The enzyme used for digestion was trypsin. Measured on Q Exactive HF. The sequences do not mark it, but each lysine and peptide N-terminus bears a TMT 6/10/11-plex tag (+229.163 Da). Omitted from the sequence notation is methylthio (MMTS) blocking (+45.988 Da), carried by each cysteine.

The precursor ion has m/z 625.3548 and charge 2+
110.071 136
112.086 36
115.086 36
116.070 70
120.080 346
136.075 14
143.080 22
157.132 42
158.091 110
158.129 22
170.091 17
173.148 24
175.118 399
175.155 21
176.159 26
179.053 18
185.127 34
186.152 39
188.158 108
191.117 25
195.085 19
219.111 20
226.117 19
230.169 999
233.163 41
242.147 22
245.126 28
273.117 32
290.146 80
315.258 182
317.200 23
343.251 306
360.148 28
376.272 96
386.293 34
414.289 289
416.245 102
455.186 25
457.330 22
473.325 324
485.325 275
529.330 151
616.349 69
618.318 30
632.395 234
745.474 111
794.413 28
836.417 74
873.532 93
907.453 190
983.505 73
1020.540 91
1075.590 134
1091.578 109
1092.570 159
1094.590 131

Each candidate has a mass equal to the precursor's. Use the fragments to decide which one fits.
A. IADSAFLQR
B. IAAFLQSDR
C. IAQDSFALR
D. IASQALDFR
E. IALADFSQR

Select B (IAAFLQSDR).

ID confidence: very strong
Interpreted peaks:
112.086,Imm-R-NH3
115.086,int AA-CO
120.080,Imm-F
143.080,int AA
158.091,y1-NH3
175.118,y1
191.117,int AF-CO
219.111,int AF
230.169,whole tag
242.147,int LQ
273.117,y2-NH3
290.146,y2
315.258,a1
343.251,b1
360.148,y3-NH3
386.293,a2
414.289,b2
457.330,a3
485.325,b3
616.349,precursor-H2O++
618.318,y5
632.395,b4
745.474,b5
836.417,y7
873.532,b6
907.453,y8
1075.590,b8